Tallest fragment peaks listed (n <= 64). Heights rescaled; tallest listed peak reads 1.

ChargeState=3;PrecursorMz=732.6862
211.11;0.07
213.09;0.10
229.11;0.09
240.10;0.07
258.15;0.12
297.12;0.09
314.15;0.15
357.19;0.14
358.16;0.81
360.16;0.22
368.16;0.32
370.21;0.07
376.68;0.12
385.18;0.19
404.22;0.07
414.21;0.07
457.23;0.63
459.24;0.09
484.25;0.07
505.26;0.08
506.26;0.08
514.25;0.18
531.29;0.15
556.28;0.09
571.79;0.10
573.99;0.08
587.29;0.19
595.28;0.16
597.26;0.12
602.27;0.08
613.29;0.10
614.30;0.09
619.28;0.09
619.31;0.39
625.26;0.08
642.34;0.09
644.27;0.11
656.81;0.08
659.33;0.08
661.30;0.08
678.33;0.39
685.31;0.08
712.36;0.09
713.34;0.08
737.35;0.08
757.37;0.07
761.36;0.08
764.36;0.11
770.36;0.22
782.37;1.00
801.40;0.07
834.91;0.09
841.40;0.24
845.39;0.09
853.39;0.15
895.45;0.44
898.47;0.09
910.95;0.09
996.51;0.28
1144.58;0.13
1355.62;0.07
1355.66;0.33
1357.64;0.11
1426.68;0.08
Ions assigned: 404.22 [y3], 505.26 [y4], 619.31 [y5], 782.37 [y6], 895.45 [y7], 996.51 [y8], 1355.66 [y11], 678.33 [y11++], 1426.68 [y12], 229.11 [b2], 358.16 [b3], 457.23 [b4], 514.25 [b5], 770.36 [b7], 841.40 [b8], 258.15 [y2-NH3], 602.27 [y5-NH3], 764.36 [y6-H2O], 910.95 [y16-H2O++], 211.11 [b2-H2O], 213.09 [internal-PD], 360.16 [internal-PDF], 385.18 [internal-GQQA]
Proposed sequence: (ac)-SVEVGQQAPDFTLYNTEQK
ID confidence: 99%
Other contenders: none found
Modifications: acetylation on the N-terminus | Chemical formula: C96H146N24O35 | Calculated monoisotopic mass: 2195.0382 Da | Precursor error: -0.7 ppm | Matched intensity: 60% | Observed mass: 2195.037 Da

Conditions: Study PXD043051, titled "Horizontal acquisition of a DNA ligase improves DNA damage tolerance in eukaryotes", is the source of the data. Organism(s): Adineta vaga. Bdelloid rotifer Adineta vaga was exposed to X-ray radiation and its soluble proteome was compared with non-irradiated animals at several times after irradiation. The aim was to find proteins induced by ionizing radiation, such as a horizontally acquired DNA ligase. The sample: material: whole animal soluble protein extract. Digestion enzyme: trypsin. Measurements were performed with timsTOF Pro as the instrument.